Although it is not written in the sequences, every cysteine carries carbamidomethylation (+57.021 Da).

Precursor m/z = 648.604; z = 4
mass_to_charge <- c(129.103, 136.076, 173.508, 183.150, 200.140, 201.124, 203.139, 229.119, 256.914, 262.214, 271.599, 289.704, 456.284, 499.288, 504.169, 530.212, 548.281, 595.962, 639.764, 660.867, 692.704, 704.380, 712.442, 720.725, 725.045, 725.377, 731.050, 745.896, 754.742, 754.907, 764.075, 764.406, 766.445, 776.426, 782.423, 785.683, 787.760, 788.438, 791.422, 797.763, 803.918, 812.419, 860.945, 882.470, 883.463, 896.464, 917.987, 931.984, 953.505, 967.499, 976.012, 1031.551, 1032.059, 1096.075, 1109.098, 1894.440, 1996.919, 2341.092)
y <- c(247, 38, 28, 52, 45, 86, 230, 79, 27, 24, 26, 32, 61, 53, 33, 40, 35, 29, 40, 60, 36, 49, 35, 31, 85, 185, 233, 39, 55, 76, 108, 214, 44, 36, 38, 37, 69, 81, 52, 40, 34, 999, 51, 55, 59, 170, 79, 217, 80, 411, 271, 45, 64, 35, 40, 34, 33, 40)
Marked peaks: y2 +LA = 203.139 | b10²⁺ = 660.867 | b11²⁺ +S = 704.380 | b12²⁺ +T = 754.907 | b13²⁺ +D = 812.419 | b14²⁺ +P = 860.945 | b15²⁺ +A = 896.464 | b16²⁺ +A = 931.984 | b17²⁺ +A = 967.499 | b18²⁺ +K = 1031.551 | b19²⁺ +E = 1096.075 | b19³⁺ = 731.050 | b20³⁺ +V = 764.075 | b12-H2O²⁺ = 745.896 | AK internal = 200.140 | LS internal = 201.124 | EV internal = 229.119 | KEVV internal = 456.284 | Y immonium = 136.076 | b20³⁺ 13C = 764.406 | b18²⁺ 13C = 1032.059
Sequence: DRGFIYWRLLSTDPAAAKEVVLA
Confidence: confident, 99%
Elemental formula: C120H187N31O33; Theoretical neutral mass: 2590.3908 Da; Explained intensity: 60%; Bonds covered: 12 of 22; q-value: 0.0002; Neutral mass: 2590.387 Da

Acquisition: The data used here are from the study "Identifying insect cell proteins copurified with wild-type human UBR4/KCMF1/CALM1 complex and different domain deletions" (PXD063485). Sample source (organism): Trichoplusia ni. Sample details: strain: High Five cells; material: purified recombinant human UBR4/KCMF1/CALM1 complex with copurified insect proteins; extract: HisTrap affinity and size-exclusion purification. Protease used: Asp-N. Fragment spectra were generated by HCD and measured on Orbitrap Exploris 480.